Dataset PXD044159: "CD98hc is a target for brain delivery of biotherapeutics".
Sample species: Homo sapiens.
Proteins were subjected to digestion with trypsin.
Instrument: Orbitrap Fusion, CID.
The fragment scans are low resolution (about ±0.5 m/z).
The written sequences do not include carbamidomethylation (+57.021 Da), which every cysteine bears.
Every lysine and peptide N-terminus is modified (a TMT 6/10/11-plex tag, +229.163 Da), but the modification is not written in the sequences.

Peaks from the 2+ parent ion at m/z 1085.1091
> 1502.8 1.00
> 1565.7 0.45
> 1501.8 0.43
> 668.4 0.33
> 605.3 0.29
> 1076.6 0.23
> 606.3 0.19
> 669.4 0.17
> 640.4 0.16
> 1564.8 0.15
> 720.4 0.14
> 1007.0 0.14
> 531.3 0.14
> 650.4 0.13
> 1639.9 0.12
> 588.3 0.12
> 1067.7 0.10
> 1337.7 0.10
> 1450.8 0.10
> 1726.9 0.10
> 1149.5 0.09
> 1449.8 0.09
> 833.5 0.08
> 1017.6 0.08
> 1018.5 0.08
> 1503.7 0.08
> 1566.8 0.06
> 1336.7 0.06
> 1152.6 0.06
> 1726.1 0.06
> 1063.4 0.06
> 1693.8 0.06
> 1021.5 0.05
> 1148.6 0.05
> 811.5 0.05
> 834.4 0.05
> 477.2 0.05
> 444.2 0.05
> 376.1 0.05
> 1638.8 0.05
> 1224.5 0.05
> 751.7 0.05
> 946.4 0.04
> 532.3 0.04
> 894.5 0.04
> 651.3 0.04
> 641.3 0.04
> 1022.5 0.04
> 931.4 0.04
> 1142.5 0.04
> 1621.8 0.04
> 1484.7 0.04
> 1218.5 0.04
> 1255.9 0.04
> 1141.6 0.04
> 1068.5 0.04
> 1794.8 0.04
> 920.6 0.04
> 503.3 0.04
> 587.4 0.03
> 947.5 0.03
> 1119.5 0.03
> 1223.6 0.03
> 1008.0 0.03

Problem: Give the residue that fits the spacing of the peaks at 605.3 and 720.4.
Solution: The two peaks differ by 115.1; this matches aspartate (D), residue mass 115.0.

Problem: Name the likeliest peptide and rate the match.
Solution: {"TLSHPQQMALLDQTK": 0.99}

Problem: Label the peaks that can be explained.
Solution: 477.2 [y2], 605.3 [y3], 720.4 [y4], 833.5 [y5], 946.4 [y6], 1017.6 [y7], 1148.6 [y8], 1501.8 [y11], 1638.8 [y12], 444.2 [b2], 531.3 [b3], 668.4 [b4], 1021.5 [b7], 1152.6 [b8], 1223.6 [b9], 1336.7 [b10], 1449.8 [b11], 1564.8 [b12], 587.4 [y3-H2O], 588.3 [y3-NH3], 1484.7 [y11-NH3], 1621.8 [y12-NH3], 650.4 [b4-H2O], 503.3 [a3], 640.4 [a4], 532.3 [b3 isotope], 669.4 [b4 isotope], 834.4 [y5 isotope], 1022.5 [b7 isotope]